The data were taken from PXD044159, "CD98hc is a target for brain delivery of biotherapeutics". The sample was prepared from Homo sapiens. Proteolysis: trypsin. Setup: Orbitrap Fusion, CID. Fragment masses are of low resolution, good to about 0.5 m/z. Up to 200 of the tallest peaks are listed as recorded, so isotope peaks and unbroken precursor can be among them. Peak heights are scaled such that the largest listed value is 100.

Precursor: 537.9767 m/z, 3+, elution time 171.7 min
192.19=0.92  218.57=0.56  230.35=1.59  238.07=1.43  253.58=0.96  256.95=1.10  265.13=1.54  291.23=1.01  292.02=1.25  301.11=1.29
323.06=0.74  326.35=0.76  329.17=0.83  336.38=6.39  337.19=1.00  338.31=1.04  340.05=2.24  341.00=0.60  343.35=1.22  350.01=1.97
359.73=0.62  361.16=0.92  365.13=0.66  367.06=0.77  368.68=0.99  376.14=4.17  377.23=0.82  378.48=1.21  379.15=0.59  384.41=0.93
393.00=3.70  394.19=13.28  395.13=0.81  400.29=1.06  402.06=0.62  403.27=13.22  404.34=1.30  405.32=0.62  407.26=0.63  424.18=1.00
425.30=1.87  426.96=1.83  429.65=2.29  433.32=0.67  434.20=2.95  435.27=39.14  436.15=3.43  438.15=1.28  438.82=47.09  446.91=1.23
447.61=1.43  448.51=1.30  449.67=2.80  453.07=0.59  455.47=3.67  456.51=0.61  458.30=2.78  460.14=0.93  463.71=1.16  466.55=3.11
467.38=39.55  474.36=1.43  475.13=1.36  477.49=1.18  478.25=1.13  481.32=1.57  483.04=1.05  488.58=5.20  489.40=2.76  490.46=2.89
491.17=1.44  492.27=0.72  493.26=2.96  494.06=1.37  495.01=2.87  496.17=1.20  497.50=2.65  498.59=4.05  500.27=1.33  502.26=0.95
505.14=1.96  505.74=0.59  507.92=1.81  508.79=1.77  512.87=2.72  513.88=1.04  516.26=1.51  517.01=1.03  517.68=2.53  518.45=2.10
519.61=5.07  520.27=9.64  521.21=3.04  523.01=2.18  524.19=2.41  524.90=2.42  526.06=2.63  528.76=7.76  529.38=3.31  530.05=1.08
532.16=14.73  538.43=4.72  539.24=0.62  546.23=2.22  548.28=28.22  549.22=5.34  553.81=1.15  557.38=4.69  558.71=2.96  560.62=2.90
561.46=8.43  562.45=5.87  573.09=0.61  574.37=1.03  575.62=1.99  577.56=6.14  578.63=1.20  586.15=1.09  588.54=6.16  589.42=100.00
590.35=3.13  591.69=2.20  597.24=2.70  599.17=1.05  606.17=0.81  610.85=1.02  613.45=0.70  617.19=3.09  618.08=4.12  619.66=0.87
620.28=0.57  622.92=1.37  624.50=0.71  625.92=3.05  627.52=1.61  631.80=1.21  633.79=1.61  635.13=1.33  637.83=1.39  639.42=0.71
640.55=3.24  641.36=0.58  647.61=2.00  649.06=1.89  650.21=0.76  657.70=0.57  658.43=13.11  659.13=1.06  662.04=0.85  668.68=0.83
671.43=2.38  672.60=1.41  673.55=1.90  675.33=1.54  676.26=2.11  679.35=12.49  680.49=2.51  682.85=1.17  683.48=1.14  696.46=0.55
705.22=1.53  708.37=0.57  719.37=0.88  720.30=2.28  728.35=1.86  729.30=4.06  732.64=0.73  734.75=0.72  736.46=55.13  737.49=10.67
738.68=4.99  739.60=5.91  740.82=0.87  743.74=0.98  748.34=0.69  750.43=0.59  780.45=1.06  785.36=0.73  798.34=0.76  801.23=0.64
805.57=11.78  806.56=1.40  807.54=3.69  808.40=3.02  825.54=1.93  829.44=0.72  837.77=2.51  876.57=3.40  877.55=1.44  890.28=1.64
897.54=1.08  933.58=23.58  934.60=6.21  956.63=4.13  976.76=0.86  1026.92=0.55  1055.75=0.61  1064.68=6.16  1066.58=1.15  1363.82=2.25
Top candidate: (tmt)-TLITFAGMIPYR - confident
PTMs: a TMT 6/10/11-plex tag on the N-terminus
Calculated mass: 1610.9057 Da
Error: +1.6 ppm
Matched intensity: 57%
Backbone bonds with an ion: 7 of 11
From protein: Nuclear pore complex protein Nup93 (NUP93, Q8N1F7)
Position in protein: 791-802
Organism: Homo sapiens
Ions assigned:
ion	m/z
y(3)	435.27
y(4)	548.28
y(5)	679.35
y(6)	736.46
y(7)	807.54
b(3)	557.38
b(4)	658.43
b(5)	805.57
b(5)++	403.27
b(6)	876.57
b(6)++	438.82
b(7)	933.58
b(7)++	467.38
b(8)	1064.68
b(9)++	589.42
a(3)	529.38
p-H2O+++	532.16
y(3) 13C	436.15
y(4) 13C	549.22
y(5) 13C	680.49
y(6) 13C	737.49
b(5) 13C	806.56
b(6) 13C	877.55
b(7) 13C	934.60